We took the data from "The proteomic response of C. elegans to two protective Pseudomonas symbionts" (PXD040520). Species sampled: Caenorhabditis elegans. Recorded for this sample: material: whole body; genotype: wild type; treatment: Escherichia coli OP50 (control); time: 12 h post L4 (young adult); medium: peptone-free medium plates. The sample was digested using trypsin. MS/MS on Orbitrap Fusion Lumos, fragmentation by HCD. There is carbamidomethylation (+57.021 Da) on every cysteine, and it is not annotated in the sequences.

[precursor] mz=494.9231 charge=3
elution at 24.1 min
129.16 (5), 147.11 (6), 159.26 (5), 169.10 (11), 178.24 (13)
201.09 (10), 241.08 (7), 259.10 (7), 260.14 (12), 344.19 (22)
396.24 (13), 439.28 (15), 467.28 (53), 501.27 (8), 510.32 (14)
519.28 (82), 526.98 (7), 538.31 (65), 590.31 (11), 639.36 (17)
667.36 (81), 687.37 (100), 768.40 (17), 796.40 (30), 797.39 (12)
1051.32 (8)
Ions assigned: {"y1": 147.11, "y5": 519.28, "y5^2": 260.14, "y6": 590.31, "y7": 687.37, "y7^2": 344.19, "b4": 396.24, "b5": 467.28, "b6": 538.31, "b7": 667.36, "b8": 796.40, "y5-H2O": 501.27, "a5": 439.28, "a6": 510.32, "a7": 639.36, "a8": 768.40, "int. AP": 169.10, "int. AE": 201.09, "int. EE-H2O": 241.08, "int. EE": 259.10}
Top candidate: RAPAAAEEPAPSTSK, 99%
Mods: none; Molecular formula: C62H103N19O23; Intensity explained: 92%; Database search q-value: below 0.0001; Source protein: Pyr_redox_2 domain-containing protein (wah-1, Q9U229); Residues: 191-205; Species: Caenorhabditis elegans; Neutral mass: 1481.747 Da; Stretches of unproven order: R1-A4, P11-S14